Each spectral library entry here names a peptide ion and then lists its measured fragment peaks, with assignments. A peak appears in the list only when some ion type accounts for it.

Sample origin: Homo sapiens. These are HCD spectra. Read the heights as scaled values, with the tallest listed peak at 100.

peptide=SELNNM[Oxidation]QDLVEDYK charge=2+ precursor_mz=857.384
101.071 → 21 (imm Q)
129.102 → 75 (y1-H2O)
130.087 → 22 (y1-NH3)
136.076 → 64 (imm Y)
147.113 → 79 (y1)
185.166 → 41 (internal LV-CO)
189.088 → 18 (a2)
200.140 → 14 (internal LN-CO)
213.160 → 16 (internal LV)
217.081 → 89 (b2)
228.135 → 23 (internal LN)
244.094 → 16 (internal QD)
310.177 → 100 (y2)
425.205 → 52 (y3)
536.235 → 17 (y4-H2O)
554.246 → 84 (y4)
653.316 → 43 (y5)
766.393 → 18 (y6)
881.424 → 46 (y7)
1009.484 → 44 (y8)
1156.498 → 17 (y9)
1270.556 → 17 (y10)
Conf.: very strong, 99%

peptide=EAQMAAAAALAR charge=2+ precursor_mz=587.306
101.072 → 35 (imm Q)
102.056 → 8 (a1)
173.092 → 10 (a2)
175.119 → 24 (y1)
183.077 → 18 (b2-H2O)
200.103 → 15 (internal AQ)
201.088 → 8 (b2)
246.157 → 8 (y2)
311.135 → 68 (b3-H2O)
329.146 → 33 (b3)
359.241 → 7 (y3)
430.278 → 18 (y4)
442.176 → 14 (b4-H2O)
501.315 → 29 (y5)
513.213 → 10 (b5-H2O)
572.352 → 53 (y6)
643.389 → 89 (y7)
714.426 → 100 (y8)
845.466 → 65 (y9)
973.523 → 9 (y10)
Conf.: very strong, 99%

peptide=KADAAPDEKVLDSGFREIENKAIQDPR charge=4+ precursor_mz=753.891
272.172 → 100 (y2)
315.166 → 3 (b3)
457.241 → 8 (b5)
513.267 → 4 (b10++)
628.341 → 3 (y5)
669.320 → 5 (b7)
699.379 → 5 (y6)
772.063 → 2 (b21+++)
795.741 → 4 (b22+++)
798.363 → 4 (b8)
833.435 → 2 (b23+++)
852.773 → 3 (y22+++)
880.458 → 3 (y15++)
900.132 → 2 (y24+++)
914.466 → 30 (b25+++)
937.972 → 4 (y16++)
938.475 → 6 (y25+++)
962.157 → 2 (y26+++)
994.516 → 5 (y17++)
1036.525 → 3 (b19++)
1037.026 → 5 (b19++ isotope)
1044.051 → 4 (y18++)
1093.542 → 4 (b20++)
1253.638 → 2 (b12)
Conf.: very strong, 99%

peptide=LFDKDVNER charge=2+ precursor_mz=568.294
120.081 → 41 (imm F)
175.120 → 26 (y1)
233.166 → 69 (a2)
244.130 → 17 (b4-NH3++)
261.161 → 16 (b2)
376.189 → 8 (b3)
380.702 → 24 (y6++)
418.207 → 11 (y3)
438.216 → 37 (y7++)
511.750 → 56 (y8++)
517.275 → 48 (y4)
632.302 → 76 (y5)
760.397 → 43 (y6)
858.399 → 8 (y7-NH3)
875.424 → 100 (y7)
1022.495 → 16 (y8)
Conf.: very strong, 99%